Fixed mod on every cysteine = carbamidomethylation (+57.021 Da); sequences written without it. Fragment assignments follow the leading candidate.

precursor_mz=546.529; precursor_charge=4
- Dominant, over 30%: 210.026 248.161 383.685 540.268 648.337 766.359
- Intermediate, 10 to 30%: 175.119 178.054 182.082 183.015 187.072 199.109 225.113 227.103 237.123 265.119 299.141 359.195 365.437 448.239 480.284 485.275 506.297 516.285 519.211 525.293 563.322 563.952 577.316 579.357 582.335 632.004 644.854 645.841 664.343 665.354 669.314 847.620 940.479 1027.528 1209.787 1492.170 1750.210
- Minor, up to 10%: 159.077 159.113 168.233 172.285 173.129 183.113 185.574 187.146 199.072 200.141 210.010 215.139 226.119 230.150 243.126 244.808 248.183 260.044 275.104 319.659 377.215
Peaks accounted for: y(2)+ +TK (248.16) | y(4)+ +YE (540.27) | y(5)+ +E (669.31) | y(6)+ +P (766.36) | y(6)++ (383.69) | b(5)+ (485.28) | b(6)+ +Y (648.34) | b(10)++ (577.32) | y(2)-H2O+ (230.15) | y(3)-H2O+ (359.20) | a(3)+ (200.14) | int. YKLT (506.30) | int. PEYE (519.21)
Best candidate: AGVKEYKLTYYTPEYETK (prob. 90%)
Modifications: none; Formula: C102H151N21O32; Theoretical neutral mass: 2182.0834 Da; Explained intensity: 36%; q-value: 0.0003; Precursor neutral mass: 2182.087 Da

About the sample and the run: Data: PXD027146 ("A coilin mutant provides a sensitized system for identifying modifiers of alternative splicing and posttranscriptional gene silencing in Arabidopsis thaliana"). Taxonomy: Arabidopsis thaliana. Protein digestion was performed with trypsin. Fragmentation: HCD; instrument: Q Exactive.